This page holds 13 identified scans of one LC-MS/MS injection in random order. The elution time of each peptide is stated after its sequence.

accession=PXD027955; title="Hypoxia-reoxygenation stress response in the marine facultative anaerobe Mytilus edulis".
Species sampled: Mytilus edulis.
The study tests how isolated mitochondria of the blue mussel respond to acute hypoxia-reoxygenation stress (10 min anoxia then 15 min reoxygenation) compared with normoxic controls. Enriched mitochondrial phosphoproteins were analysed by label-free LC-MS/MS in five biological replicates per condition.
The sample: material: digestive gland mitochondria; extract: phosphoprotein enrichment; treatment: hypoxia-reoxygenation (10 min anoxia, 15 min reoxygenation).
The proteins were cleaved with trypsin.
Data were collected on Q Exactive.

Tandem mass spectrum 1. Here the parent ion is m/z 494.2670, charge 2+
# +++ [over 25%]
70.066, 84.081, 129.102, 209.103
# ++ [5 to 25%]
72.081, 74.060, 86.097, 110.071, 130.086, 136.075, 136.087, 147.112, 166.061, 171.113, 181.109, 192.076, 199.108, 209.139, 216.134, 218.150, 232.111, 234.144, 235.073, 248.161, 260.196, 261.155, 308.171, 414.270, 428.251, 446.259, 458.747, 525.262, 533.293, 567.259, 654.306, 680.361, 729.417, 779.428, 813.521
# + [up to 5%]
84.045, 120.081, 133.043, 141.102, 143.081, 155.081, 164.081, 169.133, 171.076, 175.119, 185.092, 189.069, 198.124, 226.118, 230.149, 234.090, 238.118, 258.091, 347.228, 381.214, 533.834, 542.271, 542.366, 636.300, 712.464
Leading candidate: AHVFSPTTK
Estimated probability: 99%
Alternatives: n/a
Fragment annotation: 129.102 (y(1)-H2O), 209.103 (b(2)), 70.066 (immonium P), 84.081 (immonium K-NH3), 446.259 (y(4)), 110.071 (immonium H), 147.112 (y(1)), 779.428 (y(7)), 308.171 (b(3)), 181.109 (a(2)), 680.361 (y(6)), 74.060 (immonium T), 248.161 (y(2)), 130.086 (y(1)-NH3), 533.293 (y(5)), 72.081 (immonium V), 171.113 (internal PT-CO), 199.108 (internal PT), 458.747 (y(8)++), 428.251 (y(4)-H2O), 542.271 (b(5)), 120.081 (immonium F), 381.214 (y(7)-H2O++), 230.149 (y(2)-H2O), 185.092 (internal SP)
tR = 18.3 min

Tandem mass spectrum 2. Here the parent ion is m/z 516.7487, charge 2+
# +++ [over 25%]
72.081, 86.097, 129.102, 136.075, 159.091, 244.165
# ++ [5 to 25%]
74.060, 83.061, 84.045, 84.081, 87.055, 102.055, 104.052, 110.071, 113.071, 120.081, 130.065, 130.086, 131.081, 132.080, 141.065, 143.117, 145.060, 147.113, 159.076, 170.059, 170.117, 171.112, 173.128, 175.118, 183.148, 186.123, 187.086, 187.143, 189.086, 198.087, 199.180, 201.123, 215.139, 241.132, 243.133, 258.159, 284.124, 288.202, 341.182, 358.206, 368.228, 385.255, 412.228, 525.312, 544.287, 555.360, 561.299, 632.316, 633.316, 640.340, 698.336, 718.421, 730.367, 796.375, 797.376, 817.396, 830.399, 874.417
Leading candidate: ASGSWWNPK
Estimated probability: 99%
Alternatives: n/a
Fragment annotation: 129.102 (y(1)-H2O), 159.091 (immonium W), 244.165 (y(2)), 84.081 (immonium K-NH3), 131.081 (a(2)), 544.287 (y(4)), 159.076 (b(2)), 358.206 (y(3)), 874.417 (y(7)), 730.367 (y(5)), 147.113 (y(1)), 87.055 (immonium N), 130.086 (y(1)-NH3), 141.065 (b(2)-H2O), 198.087 (b(3)-H2O), 817.396 (y(6)), 341.182 (y(3)-NH3)
tR = 67.8 min

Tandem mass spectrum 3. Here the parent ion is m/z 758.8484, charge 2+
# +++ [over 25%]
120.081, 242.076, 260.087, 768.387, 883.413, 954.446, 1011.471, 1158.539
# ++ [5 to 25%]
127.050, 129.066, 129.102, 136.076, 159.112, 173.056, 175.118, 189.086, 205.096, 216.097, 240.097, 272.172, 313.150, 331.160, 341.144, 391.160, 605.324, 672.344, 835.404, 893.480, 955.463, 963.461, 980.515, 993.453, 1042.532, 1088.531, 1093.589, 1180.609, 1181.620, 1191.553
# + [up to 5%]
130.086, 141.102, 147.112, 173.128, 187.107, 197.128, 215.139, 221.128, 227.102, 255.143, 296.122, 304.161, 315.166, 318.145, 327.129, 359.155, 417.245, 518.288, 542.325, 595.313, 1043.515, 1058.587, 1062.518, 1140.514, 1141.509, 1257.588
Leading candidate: GDSVFGADYSTLER
Estimated probability: 99%
Alternatives: n/a
Fragment annotation: 1158.539 (y(10)), 1011.471 (y(9)), 120.081 (immonium F), 768.387 (y(6)), 883.413 (y(7)), 242.076 (b(3)-H2O), 260.087 (b(3)), 954.446 (y(8)), 175.118 (y(1)), 605.324 (y(5)), 341.144 (b(4)-H2O), 136.076 (immonium Y), 159.112 (internal SV-CO), 129.066 (internal GA), 205.096 (internal FG), 173.056 (b(2)), 331.160 (a(4)), 993.453 (y(9)-H2O), 189.086 (internal ST), 391.160 (internal FGAD), 215.139 (internal TL), 359.155 (b(4)), 304.161 (y(2)), 187.107 (internal SV), 1141.509 (y(10)-NH3), 197.128 (internal TL-H2O), 417.245 (y(3)), 518.288 (y(4))
tR = 94.5 min

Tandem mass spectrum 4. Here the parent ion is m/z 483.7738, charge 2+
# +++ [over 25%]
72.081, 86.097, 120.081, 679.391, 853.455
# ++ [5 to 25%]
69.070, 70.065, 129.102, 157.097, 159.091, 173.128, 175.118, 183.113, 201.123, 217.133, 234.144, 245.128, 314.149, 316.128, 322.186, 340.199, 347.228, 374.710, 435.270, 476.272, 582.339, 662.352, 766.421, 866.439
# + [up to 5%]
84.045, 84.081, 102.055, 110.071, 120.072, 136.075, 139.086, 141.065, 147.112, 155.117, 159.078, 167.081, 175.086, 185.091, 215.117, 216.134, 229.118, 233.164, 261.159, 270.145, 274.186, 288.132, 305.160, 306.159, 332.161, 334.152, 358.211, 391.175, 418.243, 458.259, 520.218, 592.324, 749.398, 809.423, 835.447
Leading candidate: ISSPFLFR
Estimated probability: 99%
Alternatives: n/a
Fragment annotation: 86.097 (immonium L/I), 120.081 (immonium F), 853.455 (y(7)), 679.391 (y(5)), 70.065 (immonium P), 582.339 (y(4)), 766.421 (y(6)), 435.270 (y(3)), 340.199 (y(5)++), 173.128 (a(2)), 175.118 (y(1)), 183.113 (b(2)-H2O), 201.123 (b(2)), 157.097 (internal SP-CO), 217.133 (internal PF-CO), 245.128 (internal PF), 314.149 (internal SPF-H2O), 374.710 (y(6)-H2O++), 322.186 (y(2)), 270.145 (b(3)-H2O), 358.211 (internal PFL), 305.160 (y(2)-NH3), 418.243 (y(3)-NH3), 233.164 (internal FL-CO), 749.398 (y(6)-NH3), 332.161 (internal SPF), 835.447 (y(7)-H2O), 261.159 (internal FL), 167.081 (internal SP-H2O), 185.091 (internal SP)
tR = 92.4 min

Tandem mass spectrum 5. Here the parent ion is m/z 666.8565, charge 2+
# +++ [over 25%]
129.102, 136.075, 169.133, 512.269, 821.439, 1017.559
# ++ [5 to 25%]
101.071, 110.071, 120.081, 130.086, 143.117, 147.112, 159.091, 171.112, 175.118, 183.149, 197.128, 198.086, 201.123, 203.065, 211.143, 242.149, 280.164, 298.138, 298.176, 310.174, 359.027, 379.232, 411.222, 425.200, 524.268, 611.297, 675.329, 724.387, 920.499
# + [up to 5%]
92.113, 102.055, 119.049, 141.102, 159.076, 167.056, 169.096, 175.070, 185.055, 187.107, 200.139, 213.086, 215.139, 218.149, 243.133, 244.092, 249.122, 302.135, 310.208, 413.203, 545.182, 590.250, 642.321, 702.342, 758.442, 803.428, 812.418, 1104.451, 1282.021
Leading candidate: DSLPVPLSVDYK
Estimated probability: 99%
Alternatives: n/a
Fragment annotation: 821.439 (y(7)), 169.133 (internal PV-CO), 1017.559 (y(9)), 136.075 (immonium Y), 129.102 (y(1)-H2O), 512.269 (b(5)), 197.128 (internal PV), 611.297 (y(5)), 298.138 (b(3)-H2O), 203.065 (b(2)), 183.149 (internal LP-CO), 310.174 (y(2)), 147.112 (y(1)), 211.143 (internal LP), 425.200 (y(3)), 130.086 (y(1)-NH3), 411.222 (y(7)++), 201.123 (internal SL), 280.164 (internal SLP-H2O), 920.499 (y(8)), 675.329 (internal PLSVDY), 298.176 (internal SLP), 524.268 (y(4)), 724.387 (y(6)), 169.096 (internal SV-H2O), 185.055 (b(2)-H2O), 175.070 (a(2)), 803.428 (y(7)-H2O), 187.107 (internal SV), 413.203 (b(4)), 302.135 (internal SVD)
tR = 102.4 min

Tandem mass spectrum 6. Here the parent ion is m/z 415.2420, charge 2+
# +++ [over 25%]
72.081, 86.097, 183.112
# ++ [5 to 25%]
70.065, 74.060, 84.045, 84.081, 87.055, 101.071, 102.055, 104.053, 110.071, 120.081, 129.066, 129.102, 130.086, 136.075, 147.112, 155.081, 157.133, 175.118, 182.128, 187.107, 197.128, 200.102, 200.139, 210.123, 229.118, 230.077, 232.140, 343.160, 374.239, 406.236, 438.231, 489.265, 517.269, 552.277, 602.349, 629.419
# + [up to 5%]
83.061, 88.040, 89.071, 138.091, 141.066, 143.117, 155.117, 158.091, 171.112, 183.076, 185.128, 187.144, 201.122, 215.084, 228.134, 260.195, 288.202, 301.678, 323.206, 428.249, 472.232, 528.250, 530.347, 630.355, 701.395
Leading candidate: QVLDNIK
Estimated probability: 98%
Alternatives: n/a
Fragment annotation: 86.097 (immonium L/I), 72.081 (immonium V), 489.265 (y(4)), 129.102 (y(1)-H2O), 602.349 (y(5)), 147.112 (y(1)), 84.081 (immonium K-NH3), 84.045 (immonium Q-NH3), 200.139 (a(2)), 552.277 (b(5)-H2O), 406.236 (p-H2O++), 130.086 (y(1)-NH3), 343.160 (internal LDN), 101.071 (a(1)), 374.239 (y(3)), 230.077 (internal DN), 438.231 (b(4)-H2O), 87.055 (immonium N), 210.123 (b(2)-H2O), 229.118 (internal LD), 260.195 (y(2)), 323.206 (b(3)-H2O), 201.122 (internal LD-CO), 228.134 (b(2)), 88.040 (immonium D), 301.678 (y(5)++)
tR = 45.6 min

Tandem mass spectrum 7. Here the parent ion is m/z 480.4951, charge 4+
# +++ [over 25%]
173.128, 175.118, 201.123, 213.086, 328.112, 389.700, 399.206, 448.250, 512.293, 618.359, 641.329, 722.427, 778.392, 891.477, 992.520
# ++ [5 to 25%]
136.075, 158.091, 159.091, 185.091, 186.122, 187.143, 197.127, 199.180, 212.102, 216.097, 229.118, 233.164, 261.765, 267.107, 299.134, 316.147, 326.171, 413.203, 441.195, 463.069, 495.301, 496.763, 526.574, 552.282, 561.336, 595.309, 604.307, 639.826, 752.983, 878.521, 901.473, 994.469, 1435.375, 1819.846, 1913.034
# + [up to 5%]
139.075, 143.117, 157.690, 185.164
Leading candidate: SIDPDLASQTIHEISHR
Estimated probability: 99%
Alternatives: n/a
Fragment annotation: 778.392 (y(6)), 173.128 (a(2)), 641.329 (y(5)), 213.086 (internal DP), 328.112 (internal DPD), 175.118 (y(1)), 512.293 (y(4)), 201.123 (b(2)), 992.520 (y(8)), 389.700 (y(6)++), 399.206 (y(3)), 891.477 (y(7)), 185.091 (internal DP-CO), 316.147 (b(3)), 639.826 (b(12)++), 552.282 (y(9)-NH3++), 604.307 (y(10)++), 496.763 (y(8)++), 413.203 (b(4)), 441.195 (internal IDPD), 326.171 (internal IDP), 595.309 (y(10)-H2O++), 229.118 (internal ID), 158.091 (y(1)-NH3), 267.107 (internal HE), 216.097 (internal SQ)
tR = 89.2 min

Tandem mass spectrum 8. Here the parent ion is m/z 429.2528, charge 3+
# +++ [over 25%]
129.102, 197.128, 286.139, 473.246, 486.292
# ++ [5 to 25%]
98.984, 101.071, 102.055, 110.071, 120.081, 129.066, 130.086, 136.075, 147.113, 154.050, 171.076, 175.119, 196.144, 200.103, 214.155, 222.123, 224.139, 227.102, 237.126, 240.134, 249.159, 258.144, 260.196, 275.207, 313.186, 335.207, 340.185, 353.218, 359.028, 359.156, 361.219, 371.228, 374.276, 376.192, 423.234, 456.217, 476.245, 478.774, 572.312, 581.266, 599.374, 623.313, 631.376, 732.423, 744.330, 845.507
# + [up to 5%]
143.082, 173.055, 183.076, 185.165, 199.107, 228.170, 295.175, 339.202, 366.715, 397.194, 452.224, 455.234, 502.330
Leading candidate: QIAQITEQVKK
Estimated probability: 99%
Alternatives: n/a
Fragment annotation: 129.102 (y(1)-H2O), 732.423 (y(6)), 423.234 (b(4)-H2O), 147.113 (y(1)), 130.086 (y(1)-NH3), 631.376 (y(5)), 214.155 (a(2)), 275.207 (y(2)), 101.071 (a(1)), 845.507 (y(7)), 478.774 (y(8)-NH3++), 102.055 (immonium E), 374.276 (y(3)), 224.139 (b(2)-H2O), 313.186 (b(3)), 295.175 (b(3)-H2O), 366.715 (y(6)++), 502.330 (y(4))
tR = 35.7 min

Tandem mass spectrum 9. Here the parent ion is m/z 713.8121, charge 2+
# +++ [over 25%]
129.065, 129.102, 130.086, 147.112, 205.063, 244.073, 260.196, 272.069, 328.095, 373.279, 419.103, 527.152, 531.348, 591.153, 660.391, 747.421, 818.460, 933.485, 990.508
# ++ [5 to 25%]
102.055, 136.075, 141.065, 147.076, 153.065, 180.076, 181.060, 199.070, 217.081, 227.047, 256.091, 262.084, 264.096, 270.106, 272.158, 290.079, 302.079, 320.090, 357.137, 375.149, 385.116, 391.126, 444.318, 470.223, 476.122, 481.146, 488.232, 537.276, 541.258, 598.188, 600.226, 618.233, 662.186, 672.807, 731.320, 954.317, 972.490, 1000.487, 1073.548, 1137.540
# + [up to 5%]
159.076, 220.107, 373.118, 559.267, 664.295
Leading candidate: EC[Carbamidomethyl]M[Oxidation]GDASESALLK
Estimated probability: 99%
Alternatives: n/a
Fragment annotation: 990.508 (y(10)), 818.460 (y(8)), 747.421 (y(7)), 260.196 (y(2)), 272.069 (b(2)-H2O), 147.112 (y(1)), 129.102 (y(1)-H2O), 419.103 (b(3)-H2O), 531.348 (y(5)), 591.153 (b(5)-H2O), 373.279 (y(3)), 660.391 (y(6)), 933.485 (y(9)), 130.086 (y(1)-NH3), 205.063 (internal M[Oxidation]G), 290.079 (b(2)), 320.090 (internal M[Oxidation]GD), 1137.540 (y(11)), 444.318 (y(4)), 1073.548 (y(11)-CH4SO), 102.055 (a(1)), 272.158 (internal SAL), 476.122 (b(4)-H2O), 662.186 (b(6)-H2O), 375.149 (internal ASES), 391.126 (internal M[Oxidation]GDA), 972.490 (y(10)-H2O), 262.084 (a(2)), 199.070 (internal SE-H2O), 141.065 (internal AS-H2O), 217.081 (internal SE), 159.076 (internal AS), 373.118 (b(3)-CH4SO)
tR = 56.1 min

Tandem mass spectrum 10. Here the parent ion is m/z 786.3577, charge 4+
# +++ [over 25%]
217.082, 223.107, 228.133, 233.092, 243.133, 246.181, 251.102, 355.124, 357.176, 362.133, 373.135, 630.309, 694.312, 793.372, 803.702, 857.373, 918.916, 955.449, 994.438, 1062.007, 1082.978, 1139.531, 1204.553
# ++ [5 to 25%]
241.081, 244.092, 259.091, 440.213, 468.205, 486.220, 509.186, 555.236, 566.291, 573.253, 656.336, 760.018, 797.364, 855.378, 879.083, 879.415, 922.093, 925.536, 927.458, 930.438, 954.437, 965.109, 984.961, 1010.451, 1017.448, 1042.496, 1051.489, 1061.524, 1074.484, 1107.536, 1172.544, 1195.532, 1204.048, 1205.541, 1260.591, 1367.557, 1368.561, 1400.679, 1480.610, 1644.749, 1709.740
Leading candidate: YSEENLEIEQAKEVLEEDHYGM[Oxidation]EDVK
Estimated probability: 99%
Alternatives: n/a
Fragment annotation: 246.181 (y(2)), 223.107 (a(2)), 233.092 (b(2)-H2O), 217.082 (internal SE), 694.312 (y(6)), 994.438 (y(8)), 355.124 (internal EEN-H2O), 251.102 (b(2)), 243.133 (internal LE), 857.373 (y(7)), 1082.978 (y(18)++), 1204.553 (y(20)++ isotope), 793.372 (y(7)-CH4SO), 1139.531 (y(19)++), 357.176 (internal ENL), 630.309 (y(6)-CH4SO), 373.135 (internal EEN), 228.133 (internal NL), 918.916 (y(15)++), 362.133 (b(3)-H2O), 244.092 (internal EN), 555.236 (y(9)++), 760.018 (y(19)+++), 259.091 (internal EE), 1368.561 (y(11) isotope), 1367.557 (y(11)), 1204.048 (y(20)++), 1480.610 (y(12)), 954.437 (y(16)++), 1260.591 (y(21)++), 1644.749 (b(14)-H2O), 1074.484 (y(18)-NH3++), 1107.536 (y(19)-CH4SO++), 241.081 (internal EE-H2O), 509.186 (b(4)), 486.220 (internal EENL), 1195.532 (y(20)-NH3++)
tR = 102.0 min

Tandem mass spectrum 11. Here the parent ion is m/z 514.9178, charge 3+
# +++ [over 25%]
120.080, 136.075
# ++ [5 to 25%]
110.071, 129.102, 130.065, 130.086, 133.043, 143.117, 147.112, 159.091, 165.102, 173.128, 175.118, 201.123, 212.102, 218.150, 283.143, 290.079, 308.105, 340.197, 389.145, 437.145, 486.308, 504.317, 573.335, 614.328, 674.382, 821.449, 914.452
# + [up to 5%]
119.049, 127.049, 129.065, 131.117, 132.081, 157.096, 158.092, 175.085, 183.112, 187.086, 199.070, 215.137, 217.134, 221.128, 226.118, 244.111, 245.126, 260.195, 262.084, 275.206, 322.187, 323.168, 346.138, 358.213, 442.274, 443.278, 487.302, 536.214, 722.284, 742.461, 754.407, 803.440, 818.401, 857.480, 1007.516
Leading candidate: FC[Carbamidomethyl]EVWFTSPNKK
Estimated probability: 99%
Alternatives: n/a
Fragment annotation: 120.080 (immonium F), 129.102 (y(1)-H2O), 159.091 (immonium W), 147.112 (y(1)), 486.308 (y(4)), 130.086 (y(1)-NH3), 674.382 (y(6)), 437.145 (b(3)), 340.197 (internal PNK), 573.335 (y(5)), 290.079 (internal C[Carbamidomethyl]E), 821.449 (y(7)), 389.145 (internal C[Carbamidomethyl]EV), 308.105 (b(2)), 133.043 (immonium C(cam)), 212.102 (internal PN), 1007.516 (y(8)), 275.206 (y(2)), 536.214 (b(4)), 722.284 (b(5)), 262.084 (internal C[Carbamidomethyl]E-CO), 803.440 (y(7)-H2O)
tR = 77.2 min

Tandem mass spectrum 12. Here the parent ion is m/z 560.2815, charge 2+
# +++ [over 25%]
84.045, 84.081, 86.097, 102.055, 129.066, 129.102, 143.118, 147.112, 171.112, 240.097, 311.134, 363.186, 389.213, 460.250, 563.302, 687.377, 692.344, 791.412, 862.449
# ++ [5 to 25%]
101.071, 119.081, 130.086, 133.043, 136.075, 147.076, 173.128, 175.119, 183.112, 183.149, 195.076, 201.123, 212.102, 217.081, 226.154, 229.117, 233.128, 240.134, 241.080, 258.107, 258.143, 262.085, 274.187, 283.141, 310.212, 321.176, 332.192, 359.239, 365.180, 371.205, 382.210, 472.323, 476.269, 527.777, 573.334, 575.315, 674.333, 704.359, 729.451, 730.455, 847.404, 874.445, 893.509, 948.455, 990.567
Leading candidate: EQAVESISEK
Estimated probability: 99%
Alternatives: n/a
Fragment annotation: 84.081 (immonium K-NH3), 240.097 (b(2)-H2O), 692.344 (y(6)), 86.097 (immonium L/I), 129.102 (y(1)-H2O), 311.134 (b(3)-H2O), 84.045 (immonium E-H2O), 363.186 (y(3)), 862.449 (y(8)), 563.302 (y(5)), 147.112 (y(1)), 791.412 (y(7)), 102.055 (a(1)), 130.086 (y(1)-NH3), 674.333 (y(6)-H2O), 258.107 (b(2)), 258.143 (y(2)-H2O), 241.080 (b(2)-NH3), 476.269 (y(4)), 101.071 (immonium Q)
tR = 33.9 min

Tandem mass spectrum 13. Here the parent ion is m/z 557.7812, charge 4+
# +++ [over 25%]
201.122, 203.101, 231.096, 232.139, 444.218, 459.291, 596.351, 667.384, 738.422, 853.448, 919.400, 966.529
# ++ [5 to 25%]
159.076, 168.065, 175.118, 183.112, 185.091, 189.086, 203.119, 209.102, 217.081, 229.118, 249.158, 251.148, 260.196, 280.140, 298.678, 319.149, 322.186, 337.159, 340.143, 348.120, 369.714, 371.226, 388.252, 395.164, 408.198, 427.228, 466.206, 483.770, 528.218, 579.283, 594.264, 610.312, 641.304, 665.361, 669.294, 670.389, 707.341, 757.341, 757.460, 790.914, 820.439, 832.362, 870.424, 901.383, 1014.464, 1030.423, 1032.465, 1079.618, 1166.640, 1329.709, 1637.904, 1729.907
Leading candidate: TESEMAHLYSLLDAAHAQLK
Estimated probability: 99%
Alternatives: n/a
Fragment annotation: 203.101 (a(2)), 853.448 (y(8)), 966.529 (y(9)), 231.096 (b(2)), 596.351 (y(5)), 459.291 (y(4)), 667.384 (y(6)), 738.422 (y(7)), 201.122 (internal SL), 217.081 (internal ES), 209.102 (internal AH), 298.678 (y(5)++), 427.228 (y(8)++), 337.159 (internal HAQ), 369.714 (y(7)++), 189.086 (internal ES-CO), 322.186 (internal AHL), 348.120 (internal SEM), 371.226 (y(3)-NH3), 1166.640 (y(11)), 260.196 (y(2)), 1329.709 (y(12)), 388.252 (y(3)), 1079.618 (y(10)), 251.148 (internal HL), 280.140 (internal AAH), 483.770 (y(9)++), 340.143 (internal MAH), 408.198 (internal AHAQ), 395.164 (internal DAAH), 229.118 (internal LD), 183.112 (internal SL-H2O), 665.361 (y(12)++)
tR = 117.6 min